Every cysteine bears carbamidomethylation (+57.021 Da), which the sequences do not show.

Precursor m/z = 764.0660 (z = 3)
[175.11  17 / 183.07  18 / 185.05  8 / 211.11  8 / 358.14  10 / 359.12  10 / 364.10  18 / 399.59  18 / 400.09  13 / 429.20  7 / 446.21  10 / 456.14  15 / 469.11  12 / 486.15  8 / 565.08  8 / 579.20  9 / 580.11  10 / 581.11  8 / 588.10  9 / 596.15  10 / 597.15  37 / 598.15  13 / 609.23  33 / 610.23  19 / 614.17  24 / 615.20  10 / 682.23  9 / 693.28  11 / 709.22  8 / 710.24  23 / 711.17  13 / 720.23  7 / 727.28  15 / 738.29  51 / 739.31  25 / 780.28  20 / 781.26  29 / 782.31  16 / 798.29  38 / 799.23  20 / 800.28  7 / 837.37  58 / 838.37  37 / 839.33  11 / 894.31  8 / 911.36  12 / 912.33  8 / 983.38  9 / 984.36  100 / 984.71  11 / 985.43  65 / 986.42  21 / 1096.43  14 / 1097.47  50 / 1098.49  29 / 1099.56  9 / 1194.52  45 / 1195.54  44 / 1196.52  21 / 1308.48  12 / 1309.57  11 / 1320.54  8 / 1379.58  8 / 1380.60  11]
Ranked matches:
1) QGGENQIAIANPLFVEYSALR, probability 99%
Modified residues: none | Calculated mass: 2289.1753 Da | Precursor mass error: +0.4 ppm | Intensity explained: 67% | Bonds covered: 15 of 20 | Source protein: Phenylalanine--tRNA ligase beta subunit (pheT, Q113M0) | Position in protein: 545-565 | Measured neutral mass: 2289.176 Da
Assignments:
984.36: y8
837.37: y7
738.29: y6
1097.47: y9
1194.52: y10
798.29: b8
838.37: y7 isotope
597.15: b12^2+ or b6-NH3
609.23: y5
781.26: b8-NH3
1098.49: y9 isotope
739.31: y6 isotope
614.17: b6
710.24: b7-NH3
780.28: b8-H2O
799.23: b8 isotope
364.10: b7^2+
175.11: y1
727.28: b7
1096.43: b11
711.17: b7-NH3 isotope
1308.48: y11
469.11: b5-NH3
911.36: b9
1309.57: y11 isotope
359.12: y3
596.15: b6-H2O
615.20: b6 isotope
446.21: y4
709.22: b7-H2O
1379.58: y12
486.15: b5
912.33: b9 isotope
894.31: b9-NH3
429.20: y4-NH3
720.23: y6-H2O

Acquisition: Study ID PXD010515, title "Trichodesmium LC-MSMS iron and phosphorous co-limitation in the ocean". The material is from Trichodesmium erythraeum IMS101. Recorded for this sample: strain: IMS101. Digestion was done with trypsin. Which instrument? Orbitrap Fusion. Low-resolution MS/MS; allow 0.5 m/z on fragment masses.